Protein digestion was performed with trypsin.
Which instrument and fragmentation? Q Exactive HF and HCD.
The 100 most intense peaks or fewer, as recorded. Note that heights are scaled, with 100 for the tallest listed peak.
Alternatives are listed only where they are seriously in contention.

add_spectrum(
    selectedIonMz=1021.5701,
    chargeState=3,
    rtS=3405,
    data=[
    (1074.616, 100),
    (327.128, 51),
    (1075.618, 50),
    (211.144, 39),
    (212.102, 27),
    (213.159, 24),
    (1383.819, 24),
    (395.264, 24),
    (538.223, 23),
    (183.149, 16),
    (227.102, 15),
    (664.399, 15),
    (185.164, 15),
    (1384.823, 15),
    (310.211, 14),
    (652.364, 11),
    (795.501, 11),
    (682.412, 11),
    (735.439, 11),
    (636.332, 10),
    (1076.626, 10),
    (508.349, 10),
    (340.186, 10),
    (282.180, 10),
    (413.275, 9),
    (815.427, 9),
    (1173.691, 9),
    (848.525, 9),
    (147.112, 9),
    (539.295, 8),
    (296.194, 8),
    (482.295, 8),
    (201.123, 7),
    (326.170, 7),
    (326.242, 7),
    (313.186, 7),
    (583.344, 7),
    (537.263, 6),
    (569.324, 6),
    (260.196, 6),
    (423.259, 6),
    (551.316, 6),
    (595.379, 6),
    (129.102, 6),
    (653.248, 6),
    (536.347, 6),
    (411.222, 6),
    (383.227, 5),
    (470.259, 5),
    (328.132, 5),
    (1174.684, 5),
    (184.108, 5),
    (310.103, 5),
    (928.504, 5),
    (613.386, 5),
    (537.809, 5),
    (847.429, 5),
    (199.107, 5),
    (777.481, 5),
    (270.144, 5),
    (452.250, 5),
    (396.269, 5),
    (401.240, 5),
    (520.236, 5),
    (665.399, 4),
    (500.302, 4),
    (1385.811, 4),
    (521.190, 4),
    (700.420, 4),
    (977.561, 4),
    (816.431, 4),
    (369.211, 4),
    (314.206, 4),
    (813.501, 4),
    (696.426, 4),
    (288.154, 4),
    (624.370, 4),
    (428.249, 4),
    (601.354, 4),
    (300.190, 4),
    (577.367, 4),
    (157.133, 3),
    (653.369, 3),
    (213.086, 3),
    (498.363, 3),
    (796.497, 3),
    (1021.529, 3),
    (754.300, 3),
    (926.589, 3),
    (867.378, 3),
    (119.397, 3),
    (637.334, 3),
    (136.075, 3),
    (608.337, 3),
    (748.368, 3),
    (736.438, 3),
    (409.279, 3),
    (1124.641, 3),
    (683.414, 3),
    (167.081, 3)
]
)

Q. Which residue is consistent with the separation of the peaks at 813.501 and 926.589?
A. Between the peaks lies a gap of 113.088, matching leucine or isoleucine (L/I), for which the residue mass is 113.084.

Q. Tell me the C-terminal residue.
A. K = lysine.

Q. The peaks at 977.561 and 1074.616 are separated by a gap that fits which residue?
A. Here the gap is 97.055, a match for proline (P) with its residue mass of 97.053.

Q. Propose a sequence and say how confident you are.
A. VLLSISSLLTDPNPNDPLVPEIAQLYLK, 0.99

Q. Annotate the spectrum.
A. y1 (147.112); y2 (260.196); y3 (423.259); y4 (536.347); y5 (664.399); y6 (735.439); y7 (848.525); y8 (977.561); y9 (1074.616); y9++ (537.809); y10 (1173.691); y12 (1383.819); b2 (213.159); b3 (326.242); b4 (413.275); b6 (613.386); b7 (700.420); b8 (813.501); b9 (926.589); y1-H2O (129.102); b4-H2O (395.264); b5-H2O (508.349); b6-H2O (595.379); b7-H2O (682.412); b8-H2O (795.501); b11-H2O (1124.641); a2 (185.164); internal PL-CO (183.149); internal PN-CO (184.108); internal PE-CO (199.107); internal LS (201.123); internal PL (211.144); internal PN (212.102); internal DP (213.086); internal PE (227.102); internal SIS-H2O (270.144); internal SIS (288.154); internal LLS-H2O (296.194); internal PLV (310.211); internal IAQ (313.186); internal LLS (314.206); internal DPL (326.170); internal DPN (327.128); internal PEI (340.186); internal LSIS (401.240); internal PEIA (411.222); internal PNDPL (537.263); internal PNPND (538.223); internal PNDPLV (636.332); internal PEIAQL (652.364); imm. Y (136.075); internal DPN isotope (328.132); b4-H2O isotope (396.269); internal PNDPLV isotope (637.334); internal PEIAQL isotope (653.369); y5 isotope (665.399); b7-H2O isotope (683.414); y6 isotope (736.438); b8-H2O isotope (796.497); y9 isotope (1075.618); y9 2nd isotope (1076.626); y12 isotope (1384.823)

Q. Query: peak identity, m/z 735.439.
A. What appears at m/z 735.439 is y6, namely the last 6 residues (AQLYLK), charge 1+.